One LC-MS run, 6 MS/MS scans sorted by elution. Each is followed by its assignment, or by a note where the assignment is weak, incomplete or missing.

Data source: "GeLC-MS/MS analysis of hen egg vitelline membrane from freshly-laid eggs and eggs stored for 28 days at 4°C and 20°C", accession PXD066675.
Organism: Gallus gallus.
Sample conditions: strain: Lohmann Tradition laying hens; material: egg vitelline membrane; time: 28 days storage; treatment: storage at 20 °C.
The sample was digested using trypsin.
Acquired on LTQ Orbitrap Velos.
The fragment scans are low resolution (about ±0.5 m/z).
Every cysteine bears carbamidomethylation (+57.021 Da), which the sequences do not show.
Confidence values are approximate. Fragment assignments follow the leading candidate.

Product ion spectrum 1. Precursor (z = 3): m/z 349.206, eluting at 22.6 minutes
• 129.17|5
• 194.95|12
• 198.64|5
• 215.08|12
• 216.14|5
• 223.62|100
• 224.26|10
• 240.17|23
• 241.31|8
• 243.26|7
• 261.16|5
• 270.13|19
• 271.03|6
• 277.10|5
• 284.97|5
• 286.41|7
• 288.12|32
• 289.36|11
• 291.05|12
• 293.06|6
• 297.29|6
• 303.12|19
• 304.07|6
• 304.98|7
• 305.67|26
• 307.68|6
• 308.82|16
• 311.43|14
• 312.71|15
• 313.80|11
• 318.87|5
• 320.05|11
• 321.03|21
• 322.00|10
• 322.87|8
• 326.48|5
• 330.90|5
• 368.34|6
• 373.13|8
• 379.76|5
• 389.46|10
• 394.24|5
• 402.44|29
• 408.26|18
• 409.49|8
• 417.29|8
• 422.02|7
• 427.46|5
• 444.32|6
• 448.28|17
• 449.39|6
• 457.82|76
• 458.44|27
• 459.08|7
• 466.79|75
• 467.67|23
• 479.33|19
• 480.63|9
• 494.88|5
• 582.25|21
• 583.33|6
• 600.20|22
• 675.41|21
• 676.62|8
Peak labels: 129.17 y_1-H2O, 215.08 a_2, 240.17 y_4^2+, 261.16 y_2, 320.05 b_6^2+, 402.44 y_7^2+, 408.26 y_3, 457.82 y_8-H2O^2+, 466.79 y_8^2+, 479.33 y_4, 675.41 y_6
Rank 1: IEKPVAFNK (very likely)
Taxon: Gallus gallus

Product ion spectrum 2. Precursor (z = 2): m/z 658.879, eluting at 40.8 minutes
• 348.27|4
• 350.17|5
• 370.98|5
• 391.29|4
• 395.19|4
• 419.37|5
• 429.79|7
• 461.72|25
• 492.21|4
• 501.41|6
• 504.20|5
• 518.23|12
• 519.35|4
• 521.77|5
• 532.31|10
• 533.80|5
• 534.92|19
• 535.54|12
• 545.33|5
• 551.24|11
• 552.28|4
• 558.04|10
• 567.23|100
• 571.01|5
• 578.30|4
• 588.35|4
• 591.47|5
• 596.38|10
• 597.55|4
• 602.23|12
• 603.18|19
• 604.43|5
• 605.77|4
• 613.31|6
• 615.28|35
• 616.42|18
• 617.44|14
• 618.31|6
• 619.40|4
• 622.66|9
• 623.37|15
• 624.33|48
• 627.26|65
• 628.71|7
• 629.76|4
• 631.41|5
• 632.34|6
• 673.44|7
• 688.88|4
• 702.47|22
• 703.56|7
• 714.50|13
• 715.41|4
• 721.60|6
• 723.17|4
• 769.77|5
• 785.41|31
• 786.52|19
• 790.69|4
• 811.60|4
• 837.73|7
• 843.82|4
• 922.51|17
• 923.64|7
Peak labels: 395.19 b_4, 461.72 y_8^2+, 518.23 y_4, 519.35 y_4 isotope, 532.31 b_5, 567.23 y_10^2+, 602.23 y_11^2+, 615.28 y_5, 616.42 y_5 isotope, 702.47 b_7, 703.56 b_7 isotope, 714.50 y_6, 715.41 y_6 isotope, 785.41 y_7, 786.52 y_7 isotope, 922.51 y_8, 923.64 y_8 isotope
Rank 1: IAPLHAVPM[+15.9949]PVR (near certain)
Taxon: Gallus gallus

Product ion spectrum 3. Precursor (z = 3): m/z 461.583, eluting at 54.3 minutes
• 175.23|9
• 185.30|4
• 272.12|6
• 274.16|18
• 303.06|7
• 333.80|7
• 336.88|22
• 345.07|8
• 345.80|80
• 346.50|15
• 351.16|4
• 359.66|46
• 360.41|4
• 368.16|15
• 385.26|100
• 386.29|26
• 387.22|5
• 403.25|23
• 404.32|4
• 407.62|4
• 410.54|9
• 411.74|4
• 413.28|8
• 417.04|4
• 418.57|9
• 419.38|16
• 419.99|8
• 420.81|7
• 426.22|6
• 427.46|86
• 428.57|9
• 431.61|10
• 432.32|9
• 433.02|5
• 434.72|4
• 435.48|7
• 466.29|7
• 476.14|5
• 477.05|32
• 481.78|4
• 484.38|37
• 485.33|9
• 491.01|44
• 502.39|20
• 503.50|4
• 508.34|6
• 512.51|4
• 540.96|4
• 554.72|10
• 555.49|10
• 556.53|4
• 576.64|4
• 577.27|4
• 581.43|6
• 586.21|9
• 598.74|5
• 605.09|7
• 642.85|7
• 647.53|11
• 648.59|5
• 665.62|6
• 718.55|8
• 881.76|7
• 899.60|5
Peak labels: none
Rank 1: no confident match

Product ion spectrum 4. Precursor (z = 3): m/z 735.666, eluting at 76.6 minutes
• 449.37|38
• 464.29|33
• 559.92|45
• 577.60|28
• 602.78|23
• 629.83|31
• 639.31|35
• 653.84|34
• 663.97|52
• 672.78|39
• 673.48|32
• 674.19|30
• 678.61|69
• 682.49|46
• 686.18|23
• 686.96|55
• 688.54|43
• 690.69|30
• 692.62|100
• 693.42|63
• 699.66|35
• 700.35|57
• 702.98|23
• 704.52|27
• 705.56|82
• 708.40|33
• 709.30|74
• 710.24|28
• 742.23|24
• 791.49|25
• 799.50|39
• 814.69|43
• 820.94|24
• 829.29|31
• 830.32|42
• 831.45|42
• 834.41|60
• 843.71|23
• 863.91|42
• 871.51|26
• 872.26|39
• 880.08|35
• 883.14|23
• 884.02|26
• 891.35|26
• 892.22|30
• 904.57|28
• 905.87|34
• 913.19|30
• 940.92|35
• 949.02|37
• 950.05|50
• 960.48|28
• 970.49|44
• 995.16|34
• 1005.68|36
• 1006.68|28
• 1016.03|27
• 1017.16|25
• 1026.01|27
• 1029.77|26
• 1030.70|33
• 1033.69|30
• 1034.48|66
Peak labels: none
Rank 1: unassigned

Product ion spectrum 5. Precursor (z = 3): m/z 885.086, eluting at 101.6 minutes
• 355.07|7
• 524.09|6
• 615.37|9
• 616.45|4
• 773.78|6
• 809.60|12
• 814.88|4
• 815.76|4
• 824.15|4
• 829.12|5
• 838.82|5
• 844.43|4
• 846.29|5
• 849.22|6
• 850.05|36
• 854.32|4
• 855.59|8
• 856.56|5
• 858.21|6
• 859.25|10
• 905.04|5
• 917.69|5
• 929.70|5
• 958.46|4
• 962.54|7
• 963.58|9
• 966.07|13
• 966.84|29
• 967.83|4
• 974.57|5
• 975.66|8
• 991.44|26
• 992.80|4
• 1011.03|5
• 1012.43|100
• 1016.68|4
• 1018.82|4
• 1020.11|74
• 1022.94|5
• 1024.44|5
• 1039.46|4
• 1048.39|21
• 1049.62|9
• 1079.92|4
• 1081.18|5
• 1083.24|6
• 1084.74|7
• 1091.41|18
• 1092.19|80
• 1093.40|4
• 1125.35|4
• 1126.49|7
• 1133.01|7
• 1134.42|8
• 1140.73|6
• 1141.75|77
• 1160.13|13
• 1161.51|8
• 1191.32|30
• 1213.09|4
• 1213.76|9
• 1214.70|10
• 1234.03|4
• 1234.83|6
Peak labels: 855.59 y_14^2+, 905.04 y_15^2+, 962.54 y_16^2+, 991.44 y_17^2+, 1048.39 y_18^2+, 1091.41 y_19^2+
Rank 1: WSVVSNGDVECTVVDETKDCIIK (very likely)

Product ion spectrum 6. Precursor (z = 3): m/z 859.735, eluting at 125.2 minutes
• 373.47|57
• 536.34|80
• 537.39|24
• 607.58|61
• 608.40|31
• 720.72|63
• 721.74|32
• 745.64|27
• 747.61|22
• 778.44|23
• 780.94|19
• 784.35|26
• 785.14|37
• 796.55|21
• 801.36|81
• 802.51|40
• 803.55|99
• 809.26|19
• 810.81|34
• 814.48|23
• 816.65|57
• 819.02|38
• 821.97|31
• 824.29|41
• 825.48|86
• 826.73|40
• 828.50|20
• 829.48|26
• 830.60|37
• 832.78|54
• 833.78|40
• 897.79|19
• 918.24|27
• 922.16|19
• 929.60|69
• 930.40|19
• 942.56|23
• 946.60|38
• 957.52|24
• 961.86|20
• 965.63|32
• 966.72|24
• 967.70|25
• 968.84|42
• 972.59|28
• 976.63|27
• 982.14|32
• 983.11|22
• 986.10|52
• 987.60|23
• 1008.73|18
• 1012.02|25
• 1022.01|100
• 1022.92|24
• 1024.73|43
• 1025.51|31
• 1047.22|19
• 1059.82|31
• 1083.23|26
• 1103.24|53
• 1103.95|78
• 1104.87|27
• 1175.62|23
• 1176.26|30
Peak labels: none
Rank 1: no reliable match